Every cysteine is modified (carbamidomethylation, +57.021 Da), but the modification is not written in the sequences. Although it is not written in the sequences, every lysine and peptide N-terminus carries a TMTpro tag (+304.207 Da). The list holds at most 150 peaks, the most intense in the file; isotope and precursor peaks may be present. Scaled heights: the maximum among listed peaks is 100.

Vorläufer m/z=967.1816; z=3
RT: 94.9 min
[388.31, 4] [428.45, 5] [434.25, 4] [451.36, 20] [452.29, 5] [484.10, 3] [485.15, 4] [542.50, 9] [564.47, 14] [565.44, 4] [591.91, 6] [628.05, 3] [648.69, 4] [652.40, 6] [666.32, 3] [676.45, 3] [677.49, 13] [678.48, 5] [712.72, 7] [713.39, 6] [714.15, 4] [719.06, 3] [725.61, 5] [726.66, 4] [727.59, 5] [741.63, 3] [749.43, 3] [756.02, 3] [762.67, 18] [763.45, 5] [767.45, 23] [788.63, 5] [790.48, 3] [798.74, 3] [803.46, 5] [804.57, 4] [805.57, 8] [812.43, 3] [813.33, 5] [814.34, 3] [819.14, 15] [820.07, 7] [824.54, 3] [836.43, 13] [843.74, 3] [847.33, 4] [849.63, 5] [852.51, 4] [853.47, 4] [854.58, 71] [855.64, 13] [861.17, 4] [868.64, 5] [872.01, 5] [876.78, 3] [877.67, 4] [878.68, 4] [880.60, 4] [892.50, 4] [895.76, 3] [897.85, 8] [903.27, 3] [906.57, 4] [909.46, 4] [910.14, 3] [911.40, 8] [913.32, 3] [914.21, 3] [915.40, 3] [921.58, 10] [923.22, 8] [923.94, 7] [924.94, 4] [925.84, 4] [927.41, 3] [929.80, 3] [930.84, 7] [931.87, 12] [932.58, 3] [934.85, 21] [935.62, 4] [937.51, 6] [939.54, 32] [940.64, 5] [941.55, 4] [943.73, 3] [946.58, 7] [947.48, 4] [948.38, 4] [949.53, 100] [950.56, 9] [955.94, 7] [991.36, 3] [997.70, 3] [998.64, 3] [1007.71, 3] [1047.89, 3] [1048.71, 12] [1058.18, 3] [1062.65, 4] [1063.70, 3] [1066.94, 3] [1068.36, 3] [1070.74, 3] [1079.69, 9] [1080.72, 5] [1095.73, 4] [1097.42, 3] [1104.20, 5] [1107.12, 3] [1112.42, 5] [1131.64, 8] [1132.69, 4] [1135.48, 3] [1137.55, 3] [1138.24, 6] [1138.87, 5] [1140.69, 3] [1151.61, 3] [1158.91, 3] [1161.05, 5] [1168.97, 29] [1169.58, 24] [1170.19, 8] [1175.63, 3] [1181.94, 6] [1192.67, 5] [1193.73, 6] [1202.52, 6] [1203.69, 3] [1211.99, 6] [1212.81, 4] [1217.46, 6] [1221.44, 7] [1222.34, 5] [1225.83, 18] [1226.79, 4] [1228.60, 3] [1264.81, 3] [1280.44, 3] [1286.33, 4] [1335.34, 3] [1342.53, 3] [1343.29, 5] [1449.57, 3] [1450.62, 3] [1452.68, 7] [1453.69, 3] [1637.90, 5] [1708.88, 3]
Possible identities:
- CCNLTDEGVVALALNCQLLK, probability 90%
Modified residues: only the fixed ones
Precursor error: -1.1 ppm
Bond coverage: 9 of 19
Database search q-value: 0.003
Source protein: Protein AMN1 homolog (AMN1, Q8IY45)
Fragment annotation: y1 = 451.36, y1 M+1 = 452.29, y2 = 564.47, y2 M+1 = 565.44, y3 = 677.49, y3 M+1 = 678.48, b11 2+ = 762.67, y4 = 805.57, b12 2+ = 819.14, b13 2+ = 854.58, b14 2+ = 911.40, y6 = 1079.69, y6 M+1 = 1080.72, b18 2+ = 1168.97, a7 = 1169.58, y7 = 1192.67, b10 = 1452.68, b10 M+1 = 1453.69

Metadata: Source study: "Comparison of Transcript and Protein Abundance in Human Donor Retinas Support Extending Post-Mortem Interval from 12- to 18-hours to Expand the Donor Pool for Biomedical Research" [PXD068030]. The specimen is from Homo sapiens. Sample conditions: material: retina (macular punch inferior to fovea); mixed in multiplex: post-mortem interval 12 h and 18 h, 7 donors; fraction: high pH fraction 30% acetonitrile. The digestion used trypsin. MS/MS on Orbitrap Eclipse, fragmentation by CID. Fragment tolerance: 0.5 m/z.